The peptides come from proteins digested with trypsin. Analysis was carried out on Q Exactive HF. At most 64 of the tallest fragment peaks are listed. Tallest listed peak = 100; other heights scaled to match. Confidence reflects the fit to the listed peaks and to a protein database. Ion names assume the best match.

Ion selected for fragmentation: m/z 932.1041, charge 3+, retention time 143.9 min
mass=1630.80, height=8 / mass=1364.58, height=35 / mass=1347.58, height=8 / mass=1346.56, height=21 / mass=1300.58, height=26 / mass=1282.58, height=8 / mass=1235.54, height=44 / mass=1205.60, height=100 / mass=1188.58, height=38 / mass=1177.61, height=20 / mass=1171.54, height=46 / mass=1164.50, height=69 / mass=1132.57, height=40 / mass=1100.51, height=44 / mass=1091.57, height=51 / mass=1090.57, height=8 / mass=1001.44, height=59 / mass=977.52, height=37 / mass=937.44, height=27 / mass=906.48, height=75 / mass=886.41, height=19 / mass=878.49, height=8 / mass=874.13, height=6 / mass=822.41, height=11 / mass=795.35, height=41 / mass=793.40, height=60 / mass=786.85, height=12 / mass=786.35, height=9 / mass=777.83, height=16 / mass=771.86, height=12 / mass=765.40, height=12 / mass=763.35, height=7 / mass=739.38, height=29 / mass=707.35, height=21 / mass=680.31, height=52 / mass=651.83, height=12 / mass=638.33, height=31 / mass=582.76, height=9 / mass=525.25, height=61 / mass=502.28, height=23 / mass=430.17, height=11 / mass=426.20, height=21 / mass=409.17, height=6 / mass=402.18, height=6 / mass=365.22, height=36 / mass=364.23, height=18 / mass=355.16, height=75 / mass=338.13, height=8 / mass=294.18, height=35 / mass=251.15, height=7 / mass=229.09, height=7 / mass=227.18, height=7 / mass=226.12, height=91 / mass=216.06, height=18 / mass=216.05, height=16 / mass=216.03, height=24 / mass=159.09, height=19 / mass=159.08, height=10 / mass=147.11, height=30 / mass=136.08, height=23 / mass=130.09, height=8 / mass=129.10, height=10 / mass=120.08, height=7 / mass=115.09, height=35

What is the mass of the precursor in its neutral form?
2793.290 Da [(m/z − 1.00728) × 3].

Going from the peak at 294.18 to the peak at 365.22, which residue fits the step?
Between the peaks lies a gap of 71.04, matching alanine (A), for which the residue mass is 71.04.

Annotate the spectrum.
120.08 -> imm(F), 129.10 -> y1-H2O+, 130.09 -> y1-NH3+, 136.08 -> imm(Y), 147.11 -> y1+, 159.08 -> a2+, 159.09 -> imm(W), 226.12 -> int PQ, 227.18 -> int LI, 229.09 -> int NN, 251.15 -> int IH, 294.18 -> y2+, 355.16 -> int PQE, 364.23 -> int IHL, 365.22 -> y3+, 402.18 -> a4+, 426.20 -> int PQEA, 430.17 -> b4+, 525.25 -> y4+, 582.76 -> y9++, 638.33 -> y5+, 651.83 -> b12++, 680.31 -> b6+, 707.35 -> b13-NH3++, 739.38 -> y6+, 763.35 -> y13-CH4SO++, 765.40 -> a7+, 771.86 -> b14-NH3++, 786.35 -> y13-H2O++, 786.85 -> y13-NH3++, 793.40 -> b7+, 795.35 -> y13++, 822.41 -> y7-CH4SO+, 878.49 -> a8+, 886.41 -> y7+, 906.48 -> b8+, 937.44 -> y8-CH4SO+, 977.52 -> b9+, 1001.44 -> y8+, 1091.57 -> b10+, 1100.51 -> y9-CH4SO+, 1164.50 -> y9+, 1171.54 -> y10-CH4SO+, 1177.61 -> a11+, 1188.58 -> b11-NH3+, 1205.60 -> b11+, 1235.54 -> y10+, 1300.58 -> y11-CH4SO+, 1346.56 -> y11-H2O+, 1364.58 -> y11+, 1630.80 -> b15+

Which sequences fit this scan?
DAGWIHLIANNPQEAYDM(+15.99)TLC(+57.02)AFK - secure